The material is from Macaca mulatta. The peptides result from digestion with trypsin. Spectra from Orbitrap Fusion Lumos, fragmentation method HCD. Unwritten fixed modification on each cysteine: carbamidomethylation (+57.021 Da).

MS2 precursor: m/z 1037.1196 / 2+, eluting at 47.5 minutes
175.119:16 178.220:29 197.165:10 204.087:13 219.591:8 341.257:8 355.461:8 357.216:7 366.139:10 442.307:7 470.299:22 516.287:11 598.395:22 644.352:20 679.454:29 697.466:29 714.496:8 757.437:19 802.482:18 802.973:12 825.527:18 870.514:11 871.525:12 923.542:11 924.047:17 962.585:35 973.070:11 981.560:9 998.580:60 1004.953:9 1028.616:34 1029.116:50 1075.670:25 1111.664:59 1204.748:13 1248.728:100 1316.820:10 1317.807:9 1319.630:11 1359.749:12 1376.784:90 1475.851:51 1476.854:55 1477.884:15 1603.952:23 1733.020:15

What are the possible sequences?
1. KVIEKVQHIQLLQQNVR, 0.99

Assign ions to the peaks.
y(1) = 175.119, y(4) = 516.287, y(5) = 644.352, y(6) = 757.437, y(7) = 870.514, y(8) = 998.580, y(9) = 1111.664, y(10) = 1248.728, y(11) = 1376.784, y(12) = 1475.851, y(13) = 1603.952, y(13)(2+) = 802.482, y(15)(2+) = 923.542, y(16)(2+) = 973.070, b(3) = 341.257, b(4) = 470.299, b(5) = 598.395, b(6) = 697.466, b(7) = 825.527, b(8) = 962.585, b(9) = 1075.670, b(11) = 1316.820, y(8)-17 = 981.560, y(11)-17 = 1359.749, b(6)-18 = 679.454, a(4) = 442.307, precursor-17(2+) = 1028.616, int. EKV = 357.216, y(7) 13C = 871.525, y(15)(2+) 13C = 924.047, precursor-17(2+) 13C = 1029.116, y(12) 13C = 1476.854

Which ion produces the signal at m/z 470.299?
m/z 470.299 is identified as b(4), representing the first 4 residues (KVIE), charge 1+.

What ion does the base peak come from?
The m/z 1248.728 peak is y(10), meaning the last 10 residues (HIQLLQQNVR), charge 1+.

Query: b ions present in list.
b3, b4, b5, b6, b7, b8, b9 and b11.